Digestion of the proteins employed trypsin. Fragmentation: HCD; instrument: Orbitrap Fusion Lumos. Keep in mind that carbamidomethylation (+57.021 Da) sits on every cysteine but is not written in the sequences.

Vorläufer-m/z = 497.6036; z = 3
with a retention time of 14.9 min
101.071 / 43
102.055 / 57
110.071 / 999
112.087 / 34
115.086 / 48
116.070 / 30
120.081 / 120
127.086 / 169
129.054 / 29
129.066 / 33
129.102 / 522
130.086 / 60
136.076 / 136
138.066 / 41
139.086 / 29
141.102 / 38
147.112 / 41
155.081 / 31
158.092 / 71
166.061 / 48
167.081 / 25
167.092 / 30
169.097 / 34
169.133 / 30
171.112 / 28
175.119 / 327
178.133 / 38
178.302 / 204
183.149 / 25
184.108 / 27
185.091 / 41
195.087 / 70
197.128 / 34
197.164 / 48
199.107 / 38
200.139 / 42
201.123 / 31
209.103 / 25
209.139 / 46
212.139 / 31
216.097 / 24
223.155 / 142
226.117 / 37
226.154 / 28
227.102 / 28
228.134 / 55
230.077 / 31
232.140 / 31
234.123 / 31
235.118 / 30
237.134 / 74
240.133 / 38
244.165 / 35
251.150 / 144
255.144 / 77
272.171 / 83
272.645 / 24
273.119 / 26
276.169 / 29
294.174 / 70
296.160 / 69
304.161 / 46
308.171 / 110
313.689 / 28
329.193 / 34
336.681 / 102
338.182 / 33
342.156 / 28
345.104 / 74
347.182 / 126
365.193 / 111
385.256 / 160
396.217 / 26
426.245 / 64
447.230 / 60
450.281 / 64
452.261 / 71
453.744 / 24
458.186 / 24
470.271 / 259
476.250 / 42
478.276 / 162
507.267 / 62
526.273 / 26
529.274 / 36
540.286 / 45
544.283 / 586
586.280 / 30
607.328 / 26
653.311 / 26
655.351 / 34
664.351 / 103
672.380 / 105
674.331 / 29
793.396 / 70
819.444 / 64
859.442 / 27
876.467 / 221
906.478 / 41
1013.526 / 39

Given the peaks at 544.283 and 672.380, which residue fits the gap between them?
Between the peaks lies a gap of 128.097, matching lysine (K), for which the residue mass is 128.095.

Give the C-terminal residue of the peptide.
Arginine, R.

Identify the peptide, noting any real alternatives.
HLNLHGFKPSQGR
Conf.: firm

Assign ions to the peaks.
101.071 = imm(Q); 110.071 = imm(H); 112.087 = imm(R-17); 120.081 = imm(F); 158.092 = y1-17; 167.081 = int PS-18; 167.092 = int HG-28; 175.119 = y1; 185.091 = int PS; 195.087 = int HG; 200.139 = int LN-28; 216.097 = int SQ; 223.155 = a2; 226.154 = int KP; 228.134 = int LN; 232.140 = y2; 251.150 = b2; 272.645 = y5^2; 273.119 = int SQG; 276.169 = int FK; 308.171 = b5^2; 336.681 = b6^2; 342.156 = int HGF; 347.182 = b3-18; 365.193 = b3; 447.230 = y4; 450.281 = a4; 478.276 = b4; 507.267 = y9^2; 526.273 = y5-18; 544.283 = y5; 655.351 = y6-17; 672.380 = y6; 819.444 = y7; 859.442 = y8-17; 876.467 = y8; 1013.526 = y9

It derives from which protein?
Superoxide dismutase (O3P69_002814, A0AAW0UQL7), residues 697 to 709.

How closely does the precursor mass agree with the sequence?
Calculated m/z 497.6040 implies an error of -0.8 ppm.

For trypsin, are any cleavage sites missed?
The peptide contains none.